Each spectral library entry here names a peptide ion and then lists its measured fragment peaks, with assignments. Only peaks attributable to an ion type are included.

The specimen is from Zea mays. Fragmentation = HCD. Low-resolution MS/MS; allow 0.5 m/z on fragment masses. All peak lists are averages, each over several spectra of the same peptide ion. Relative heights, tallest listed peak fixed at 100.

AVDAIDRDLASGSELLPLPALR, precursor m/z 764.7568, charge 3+
(666.54 100) = y6
(456.38 20) = y4
(779.59 17) = y7
(1040.62 13) = b10
(1400.76 10) = b14
(780.56 10) = y7 isotope
(892.74 8) = y8
(969.61 8) = b9
(457.36 7) = y4 isotope
(439.37 7) = y4-NH3
(143.12 7) = a2
(175.18 6) = y1
(286.16 5) = b3
(856.54 5) = b8
(1127.68 4) = b11
(357.26 4) = b4
(1184.61 4) = b12
(171.13 4) = b2
(569.52 4) = y5
(1185.70 3) = b12 isotope
Assignment confidence: 0.99

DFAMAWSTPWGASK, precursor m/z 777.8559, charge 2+
(334.21 100) = b3
(645.45 95) = y6
(263.16 86) = b2
(1019.57 62) = y9
(833.51 57) = y8
(1090.61 47) = y10
(1020.58 33) = y9 isotope
(646.42 31) = y6 isotope
(746.47 27) = y7
(1091.63 25) = y10 isotope
(834.53 24) = y8 isotope
(1221.66 13) = y11
(747.52 10) = y7 isotope
(627.41 10) = y6-H2O
(508.40 4) = a5
Assignment confidence: 0.99